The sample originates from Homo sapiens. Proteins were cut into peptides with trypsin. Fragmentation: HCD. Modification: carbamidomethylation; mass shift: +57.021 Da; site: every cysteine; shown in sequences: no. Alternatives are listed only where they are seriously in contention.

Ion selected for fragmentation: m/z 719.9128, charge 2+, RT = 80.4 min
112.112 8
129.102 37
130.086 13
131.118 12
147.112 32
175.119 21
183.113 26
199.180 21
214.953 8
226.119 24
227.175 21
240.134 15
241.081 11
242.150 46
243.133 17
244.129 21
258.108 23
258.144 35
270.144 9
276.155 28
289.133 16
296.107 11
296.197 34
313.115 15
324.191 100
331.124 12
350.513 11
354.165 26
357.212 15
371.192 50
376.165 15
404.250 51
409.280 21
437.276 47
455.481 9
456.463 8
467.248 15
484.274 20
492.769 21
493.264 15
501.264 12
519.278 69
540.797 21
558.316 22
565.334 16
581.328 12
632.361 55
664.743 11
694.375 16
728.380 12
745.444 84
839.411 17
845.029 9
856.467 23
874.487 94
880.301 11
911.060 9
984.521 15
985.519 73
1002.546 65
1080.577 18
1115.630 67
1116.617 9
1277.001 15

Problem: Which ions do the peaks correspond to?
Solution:
mz,ion
147.112,y1 +K
276.155,y2 +E
404.250,y3 +K
519.278,y4 +D
632.361,y5 +L
745.444,y6 +L
874.487,y7 +E
1002.546,y8 +Q
1115.630,y9 +L
558.316,y9++
324.191,b3 +(pyro)-QVI
437.276,b4 +L
565.334,b5 +Q
694.375,b6 +E
129.102,y1-H2O
130.086,y1-NH3
258.144,y2-H2O
501.264,y4-H2O
985.519,y8-NH3
492.769,y8-H2O++
493.264,y8-NH3++
183.113,a2
296.197,a3
409.280,a4
199.180,IL-CO internal
227.175,IL internal
242.150,LQ internal
243.133,EL internal
244.129,DK internal
258.108,QE internal
357.212,LDK internal
371.192,LQE internal
484.274,ILQE internal

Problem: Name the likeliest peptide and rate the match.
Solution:
- (pyro)-QVILQELLDKEK | 0.99

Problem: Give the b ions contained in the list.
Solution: b3, b4, b5 and b6.

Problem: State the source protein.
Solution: WD repeat- and FYVE domain-containing protein 4 (WDFY4, Q6ZS81), residues 2378 to 2389.

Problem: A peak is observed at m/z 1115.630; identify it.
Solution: m/z 1115.630 corresponds to y9, i.e. the last 9 residues (LQELLDKEK), charge 1+.